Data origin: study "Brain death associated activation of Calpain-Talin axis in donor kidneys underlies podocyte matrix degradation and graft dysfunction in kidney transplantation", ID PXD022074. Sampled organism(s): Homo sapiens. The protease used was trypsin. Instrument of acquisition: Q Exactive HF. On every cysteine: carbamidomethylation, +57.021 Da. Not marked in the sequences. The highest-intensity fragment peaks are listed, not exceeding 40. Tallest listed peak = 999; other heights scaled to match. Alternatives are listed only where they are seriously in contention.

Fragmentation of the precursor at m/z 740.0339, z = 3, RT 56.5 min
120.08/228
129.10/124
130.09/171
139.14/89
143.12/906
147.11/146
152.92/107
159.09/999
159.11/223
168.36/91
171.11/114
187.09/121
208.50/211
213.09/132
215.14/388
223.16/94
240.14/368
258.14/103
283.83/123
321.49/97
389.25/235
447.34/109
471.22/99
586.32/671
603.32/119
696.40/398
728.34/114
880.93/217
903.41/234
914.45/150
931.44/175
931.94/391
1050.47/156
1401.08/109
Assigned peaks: 147.11 = y1 +K; 603.32 = y5; 880.93 = y14²⁺; 931.44 = y15²⁺ +T; 171.11 = b2 +GL; 258.14 = b3 +S; 914.45 = b16²⁺; 129.10 = y1-H2O; 130.09 = y1-NH3; 240.14 = b3-H2O; 143.12 = a2; 120.08 = imm(F)
ID: GLSVTFDGKREDYFPDLMK
Est. probability: 0.90
Not ruled out: none
Mods: none
Precursor error: +1.0 ppm
Intensity explained: 35%
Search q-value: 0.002
From protein: Actin-histidine N-methyltransferase (SETD3, Q86TU7)
Taxon: Homo sapiens
Residues the ladder does not order: G1-L2, F6-F14, P15-D16, L17-M18